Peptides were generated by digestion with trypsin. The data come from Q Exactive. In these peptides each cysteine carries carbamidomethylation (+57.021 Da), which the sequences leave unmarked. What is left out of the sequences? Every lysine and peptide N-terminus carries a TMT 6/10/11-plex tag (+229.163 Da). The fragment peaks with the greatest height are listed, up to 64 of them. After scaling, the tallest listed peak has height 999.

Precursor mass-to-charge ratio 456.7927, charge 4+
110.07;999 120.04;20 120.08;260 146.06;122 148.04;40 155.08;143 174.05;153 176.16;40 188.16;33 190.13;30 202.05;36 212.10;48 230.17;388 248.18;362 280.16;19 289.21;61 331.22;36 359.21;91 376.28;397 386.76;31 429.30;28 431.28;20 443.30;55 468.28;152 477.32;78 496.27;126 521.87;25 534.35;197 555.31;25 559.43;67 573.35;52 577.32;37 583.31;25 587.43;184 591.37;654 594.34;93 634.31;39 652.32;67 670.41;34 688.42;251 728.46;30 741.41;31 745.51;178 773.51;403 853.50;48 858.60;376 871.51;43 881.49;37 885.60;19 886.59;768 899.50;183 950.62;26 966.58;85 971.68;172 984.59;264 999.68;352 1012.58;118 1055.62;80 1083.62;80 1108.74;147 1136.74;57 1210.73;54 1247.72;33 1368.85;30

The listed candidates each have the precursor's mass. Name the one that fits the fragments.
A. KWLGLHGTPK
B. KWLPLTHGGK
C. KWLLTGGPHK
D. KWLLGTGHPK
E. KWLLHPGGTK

KWLLHPGGTK, listed as E. The counts of b and y ions that match are 4 for A, 4 for B, 5 for C, 5 for D and 10 for E.

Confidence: 0.99
Explained peaks: y1 at 376.28, y2 at 477.32, y3 at 534.35, y4 at 591.37, y5 at 688.42, b1 at 587.43, b2 at 773.51, b3 at 886.59, b4 at 999.68, b5 at 1136.74, y4-H2O at 573.35, y5-H2O at 670.41, a1 at 559.43, a2 at 745.51, a3 at 858.60, a4 at 971.68, a5 at 1108.74, int(PG) at 155.08, int(PGG) at 212.10, H immonium at 110.07, cleaved tag at 230.17